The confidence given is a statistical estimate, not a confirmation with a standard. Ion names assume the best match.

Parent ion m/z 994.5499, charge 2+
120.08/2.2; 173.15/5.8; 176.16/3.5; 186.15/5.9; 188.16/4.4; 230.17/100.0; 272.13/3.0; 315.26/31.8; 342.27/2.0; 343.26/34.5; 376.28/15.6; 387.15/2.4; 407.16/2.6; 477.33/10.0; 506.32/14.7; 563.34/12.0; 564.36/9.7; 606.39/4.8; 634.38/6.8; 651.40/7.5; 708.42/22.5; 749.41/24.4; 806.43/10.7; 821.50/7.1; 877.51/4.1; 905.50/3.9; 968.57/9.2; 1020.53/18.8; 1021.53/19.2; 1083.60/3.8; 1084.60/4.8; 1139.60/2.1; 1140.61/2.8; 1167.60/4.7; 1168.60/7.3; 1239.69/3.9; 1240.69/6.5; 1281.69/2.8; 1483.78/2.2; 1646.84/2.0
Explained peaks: 120.08: F immonium; 230.17: whole tag; 272.13: internal DGV; 315.26: a1; 343.26: b1; 376.28: y1; 387.15: internal DGVD; 407.16: internal YGAD; 477.33: y2; 506.32: b2; 563.34: b3; 564.36: y3; 606.39: a4; 634.38: b4; 651.40: y4; 708.42: y5; 749.41: b5; 806.43: b6; 821.50: y6; 877.51: a7; 905.50: b7; 968.57: y7; 1020.53: b8; 1021.53: b8 isotope; 1083.60: y8; 1084.60: y8 isotope; 1139.60: a9; 1140.61: a9 isotope; 1167.60: b9; 1239.69: y10
ID: [+229.1629]-IYGADGVDFIGSSTK[+229.1629]
Probability: 0.99
Mods: a TMT 6/10/11-plex tag on the N-terminus and a TMT 6/10/11-plex tag on K15 | Formula: C84[13C]8H144N18[15N]2O28 | Monoisotopic mass: 1987.0668 Da | Bond coverage: 14 of 14 | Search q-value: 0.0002 | From protein: Formate--tetrahydrofolate ligase 2 (fhs2, Q24ZZ8) | Species: Desulfitobacterium hafniense

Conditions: Species of origin: Desulfitobacterium hafniense DCB-2. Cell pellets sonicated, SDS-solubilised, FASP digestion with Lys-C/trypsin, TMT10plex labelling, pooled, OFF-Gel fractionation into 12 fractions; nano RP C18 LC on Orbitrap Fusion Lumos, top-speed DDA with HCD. Sample details: strain: DCB-2; material: cells; extract: OFF-Gel peptide fraction; fraction: 01. Digestion was done with trypsin. Data were collected with HCD fragmentation on Orbitrap Fusion Lumos.